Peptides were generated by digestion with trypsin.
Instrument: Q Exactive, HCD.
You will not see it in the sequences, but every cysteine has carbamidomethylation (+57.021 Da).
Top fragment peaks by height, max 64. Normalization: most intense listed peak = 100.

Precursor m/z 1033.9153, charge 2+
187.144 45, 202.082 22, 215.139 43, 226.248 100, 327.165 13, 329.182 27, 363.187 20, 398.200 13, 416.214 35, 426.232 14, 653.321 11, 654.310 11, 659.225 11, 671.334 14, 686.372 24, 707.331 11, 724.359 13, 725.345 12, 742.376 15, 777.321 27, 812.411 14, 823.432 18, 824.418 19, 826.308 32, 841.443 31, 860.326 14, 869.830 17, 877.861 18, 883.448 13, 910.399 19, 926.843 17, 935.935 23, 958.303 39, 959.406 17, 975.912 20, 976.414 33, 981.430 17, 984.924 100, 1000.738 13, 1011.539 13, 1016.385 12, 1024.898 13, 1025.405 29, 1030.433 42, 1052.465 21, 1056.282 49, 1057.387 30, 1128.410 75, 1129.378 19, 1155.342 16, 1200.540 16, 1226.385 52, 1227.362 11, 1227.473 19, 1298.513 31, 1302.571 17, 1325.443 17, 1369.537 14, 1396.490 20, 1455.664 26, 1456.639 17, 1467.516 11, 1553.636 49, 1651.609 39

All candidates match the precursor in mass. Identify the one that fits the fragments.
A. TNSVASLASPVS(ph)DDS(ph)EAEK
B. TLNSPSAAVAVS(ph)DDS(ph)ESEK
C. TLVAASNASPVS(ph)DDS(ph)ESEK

(B)

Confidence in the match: 85%
Competing matches: TLNSPSAAVAVSDDS(ph)ES(ph)EK [10%]; TLNSPSAAVAVS(ph)DDSES(ph)EK [5%]
Fragment ions, taking the likeliest candidate: y3 +SEK at 363.187, y5 +S(ph)E at 659.225, y8 +S(ph)DD at 1056.282, y9 +V at 1155.342, y10 +A at 1226.385, y11 +V at 1325.443, y12 +A at 1396.490, y13 +A at 1467.516, y15 +PS at 1651.609, y15(2+) at 826.308, y16(2+) +S at 869.830, y17(2+) +N at 926.843, b2 +TL at 215.139, b3 +N at 329.182, b4 +S at 416.214, b7 +PSA at 671.334, b8 +A at 742.376, b9 +V at 841.443, b11 +AV at 1011.539, y8-H3PO4 at 958.303, y9-H3PO4 at 1057.387, y10-H3PO4 at 1128.410, y11-H3PO4 at 1227.473, y12-H3PO4 at 1298.513, y13-H3PO4 at 1369.537, y15-H3PO4 at 1553.636, y15-H3PO4(2+) at 777.321, y17-H3PO4(2+) at 877.861, b4-H2O at 398.200, b7-H2O at 653.321, b7-NH3 at 654.310, b8-H2O at 724.359, b8-NH3 at 725.345, b9-H2O at 823.432, b9-NH3 at 824.418, a2 at 187.144, precursor-H3PO4(2+) at 984.924, precursor-H2O(2+) at 1024.898, precursor-NH3(2+) at 1025.405, int. NS at 202.082, int. PSAA at 327.165, int. PSAAV at 426.232